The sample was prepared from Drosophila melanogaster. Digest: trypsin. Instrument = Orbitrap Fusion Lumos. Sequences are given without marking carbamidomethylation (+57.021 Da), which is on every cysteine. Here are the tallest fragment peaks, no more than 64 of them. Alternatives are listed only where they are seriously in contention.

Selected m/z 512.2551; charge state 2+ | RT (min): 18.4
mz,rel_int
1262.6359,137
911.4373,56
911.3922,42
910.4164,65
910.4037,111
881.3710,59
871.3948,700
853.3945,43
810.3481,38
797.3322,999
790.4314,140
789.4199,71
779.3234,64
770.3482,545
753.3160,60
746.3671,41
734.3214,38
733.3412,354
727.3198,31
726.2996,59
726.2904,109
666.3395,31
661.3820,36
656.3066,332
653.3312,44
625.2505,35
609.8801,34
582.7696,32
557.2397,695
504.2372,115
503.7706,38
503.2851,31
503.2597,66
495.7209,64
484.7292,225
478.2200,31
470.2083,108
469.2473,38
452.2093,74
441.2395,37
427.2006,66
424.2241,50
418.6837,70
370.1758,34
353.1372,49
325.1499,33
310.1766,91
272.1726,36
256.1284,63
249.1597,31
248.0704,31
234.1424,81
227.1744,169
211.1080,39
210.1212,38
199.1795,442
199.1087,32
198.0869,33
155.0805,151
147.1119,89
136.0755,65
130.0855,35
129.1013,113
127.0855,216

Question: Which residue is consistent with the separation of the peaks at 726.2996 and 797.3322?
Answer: The gap amounts to 71.0326; the matching residue is alanine (A) at residue mass 71.0371.

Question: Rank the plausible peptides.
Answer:
* LLATM(ox)ESDK	firm, 99%

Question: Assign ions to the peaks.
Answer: {"y1+": 147.1119, "y4+": 478.2200, "y5+": 625.2505, "y6+": 726.2996, "y7+": 797.3322, "y8+": 910.4164, "b2+": 227.1744, "y1-H2O+": 129.1013, "y1-NH3+": 130.0855, "y7-H2O+": 779.3234, "a2+": 199.1795, "p-H2O++": 503.2597}

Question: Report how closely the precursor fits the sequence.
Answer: The error is +0.2 ppm, given a calculated m/z of 512.2550.

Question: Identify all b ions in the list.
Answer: b2.